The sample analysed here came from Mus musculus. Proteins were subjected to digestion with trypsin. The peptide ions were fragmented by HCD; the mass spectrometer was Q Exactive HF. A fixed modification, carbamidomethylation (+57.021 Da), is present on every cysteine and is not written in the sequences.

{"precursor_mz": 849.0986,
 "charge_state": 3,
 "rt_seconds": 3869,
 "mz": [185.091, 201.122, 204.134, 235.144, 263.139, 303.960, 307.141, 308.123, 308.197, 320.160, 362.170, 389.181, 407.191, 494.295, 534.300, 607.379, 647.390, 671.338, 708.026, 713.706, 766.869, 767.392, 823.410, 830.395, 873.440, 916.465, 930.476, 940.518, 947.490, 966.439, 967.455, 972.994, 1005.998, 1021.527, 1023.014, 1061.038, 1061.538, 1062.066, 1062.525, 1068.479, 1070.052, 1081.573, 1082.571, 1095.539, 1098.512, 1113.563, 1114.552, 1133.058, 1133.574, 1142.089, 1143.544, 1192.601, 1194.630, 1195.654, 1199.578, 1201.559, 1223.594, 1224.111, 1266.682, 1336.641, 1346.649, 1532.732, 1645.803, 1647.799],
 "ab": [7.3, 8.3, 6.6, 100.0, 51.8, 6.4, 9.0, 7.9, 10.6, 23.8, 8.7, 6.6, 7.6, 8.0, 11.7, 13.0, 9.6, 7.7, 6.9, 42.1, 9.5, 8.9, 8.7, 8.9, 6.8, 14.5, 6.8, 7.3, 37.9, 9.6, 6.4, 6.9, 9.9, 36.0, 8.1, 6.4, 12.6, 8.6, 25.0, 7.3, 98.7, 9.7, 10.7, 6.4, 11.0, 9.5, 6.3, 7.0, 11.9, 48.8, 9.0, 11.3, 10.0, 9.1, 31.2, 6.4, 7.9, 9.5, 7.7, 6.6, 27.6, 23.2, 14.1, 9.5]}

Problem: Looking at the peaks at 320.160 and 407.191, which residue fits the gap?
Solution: They sit 87.031 apart, and that matches serine (S) (residue mass 87.032).

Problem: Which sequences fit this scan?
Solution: {"VYGSPPISVLWFHDGNEISSGRK": 0.99}

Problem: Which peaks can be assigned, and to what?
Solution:
m/z 185.091: int(SP)
m/z 201.122: int(IS)
m/z 235.144: a2
m/z 263.139: b2
m/z 308.123: int(YGS)
m/z 308.197: int(PPI)
m/z 320.160: b3
m/z 389.181: b4-H2O
m/z 407.191: b4
m/z 494.295: int(PPISV)
m/z 534.300: y5
m/z 607.379: int(PPISVL)
m/z 647.390: y6
m/z 766.869: y13++
m/z 823.410: y14++
m/z 873.440: y8-NH3
m/z 916.465: y16++
m/z 930.476: y9-NH3
m/z 947.490: y9
m/z 972.994: y17++
m/z 1021.527: y18++
m/z 1061.038: y19-H2O++
m/z 1061.538: y19-NH3++
m/z 1062.525: y10
m/z 1070.052: y19++
m/z 1113.563: y20++
m/z 1133.058: y21-H2O++
m/z 1133.574: y21-NH3++
m/z 1142.089: y21++
m/z 1199.578: y11
m/z 1223.594: y22++
m/z 1346.649: y12
m/z 1532.732: y13
m/z 1645.803: y14

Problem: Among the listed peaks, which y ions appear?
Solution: y5, y6, y9, y10, y11, y12, y13, y14, y16, y17, y18, y19, y20, y21 and y22.

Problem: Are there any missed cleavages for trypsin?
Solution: The chain stayed uncut after R22, which makes 1.